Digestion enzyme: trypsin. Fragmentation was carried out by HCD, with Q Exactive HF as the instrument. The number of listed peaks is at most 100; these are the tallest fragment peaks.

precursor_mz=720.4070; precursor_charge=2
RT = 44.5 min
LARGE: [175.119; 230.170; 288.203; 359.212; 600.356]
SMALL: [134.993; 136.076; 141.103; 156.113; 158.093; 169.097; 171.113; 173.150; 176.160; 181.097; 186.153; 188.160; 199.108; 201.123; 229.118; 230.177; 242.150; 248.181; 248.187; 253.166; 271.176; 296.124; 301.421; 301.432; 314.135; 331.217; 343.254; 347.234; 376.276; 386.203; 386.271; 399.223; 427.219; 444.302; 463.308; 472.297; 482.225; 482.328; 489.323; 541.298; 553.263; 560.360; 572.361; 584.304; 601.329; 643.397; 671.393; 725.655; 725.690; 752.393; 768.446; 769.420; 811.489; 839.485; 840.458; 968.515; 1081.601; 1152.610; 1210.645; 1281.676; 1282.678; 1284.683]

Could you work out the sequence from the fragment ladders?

Converting the precursor at m/z 720.4070 (2+) to neutral mass gives 1438.799 Da.

y-ion ladder, read starting at the C-terminus, from H2O plus a proton (19.018):
y1 175.119: +156.101 = R
y2 288.203: +113.084 = L/I
y? 601.329: +313.126 = a gap (residues unknown)
y? 769.420: +168.091 = maybe A + P; order not shown
y? 840.458: +71.038 = A
y? 968.515: +128.057 = Q
y? 1081.601: +113.086 = L/I
Final y -> MH+: 358.21 = E with the terminal +229.16

From a start of one proton (1.007), the b ions read from the N-terminal end:
b1 359.212: +358.205 = E with the terminal +229.16
b2 472.297: +113.085 = L/I
b3 600.356: +128.059 = Q
b4 671.393: +71.037 = A
b5 768.446: +97.053 = P
b6 839.485: +71.039 = A
b? 1152.610: +313.125 = a gap (residues unknown)
From the end of the b ladder to the whole peptide (MH+, less water): 269.19 = maybe L/I + R; order not shown

Together the steps give (tmt)-ELQAPA(313.125 Da)LR, with each open stretch written as its mass. Leu and Ile weigh the same, so both are written L.

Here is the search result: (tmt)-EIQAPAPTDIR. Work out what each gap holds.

313.125 Da is PTD, whose residues add up to 313.127.
The peptide's calculated mass is 1438.798 Da.

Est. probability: 99%
Peak assignments:
- 141.103: AP-28 internal
- 158.093: y1-17
- 169.097: AP internal
- 171.113: PT-28 internal
- 175.119: y1
- 181.097: PT-18 internal
- 199.108: PT internal
- 201.123: DI-28 internal
- 229.118: DI internal
- 230.170: whole tag
- 242.150: IQ internal
- 271.176: y2-17
- 288.203: y2
- 296.124: PTD-18 internal
- 314.135: PTD internal
- 331.217: a1
- 359.212: b1
- 386.203: y3-17
- 427.219: PTDI internal
- 444.302: a2
- 472.297: b2
- 482.225: PAPTD internal
- 541.298: y10^2+
- 572.361: a3
- 584.304: y5-17
- 600.356: b3
- 601.329: y5
- 643.397: a4
- 671.393: b4
- 752.393: y7-17
- 768.446: b5
- 769.420: y7
- 811.489: a6
- 839.485: b6
- 840.458: y8
- 968.515: y9
- 1081.601: y10
- 1152.610: b9